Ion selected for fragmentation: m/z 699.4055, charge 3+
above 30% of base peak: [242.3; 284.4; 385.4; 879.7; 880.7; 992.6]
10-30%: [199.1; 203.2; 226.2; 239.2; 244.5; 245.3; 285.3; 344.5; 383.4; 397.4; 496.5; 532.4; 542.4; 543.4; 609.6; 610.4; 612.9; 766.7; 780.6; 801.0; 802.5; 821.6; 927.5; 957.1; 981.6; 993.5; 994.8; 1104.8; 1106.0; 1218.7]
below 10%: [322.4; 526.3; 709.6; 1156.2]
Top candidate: ALVIVNRLPQPDTFPLFR (99%)
Modifications: none
Chemical formula: C99H158N26O24
Mass error: +0.2 ppm
Explained intensity: 54%
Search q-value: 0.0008
Protein match: Protein AATF (AATF, Q5ZIM6)
Position in protein: 244-261
Order not shown by the fragments: A1-V3, N6-R7, P9-Q10, P11-D12, P15-L16, F17-R18
Explained peaks: b3 = 284.4, y2 = 322.4, b4 = 397.4, b5 = 496.5, y4 = 532.4, y10 2+ = 609.6, b13 2+ = 709.6, b7 = 766.7, y6 = 780.6, y13 2+ = 801.0, b8 = 879.7, b8 13C = 880.7, y8 = 992.6, y8 13C = 993.5, b10 = 1104.8, b10 13C = 1106.0

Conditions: The sample derives from Gallus gallus. The peptides come from proteins digested with trypsin. Which instrument? LTQ Orbitrap Velos. Fragment masses are of low resolution, good to about 0.5 m/z.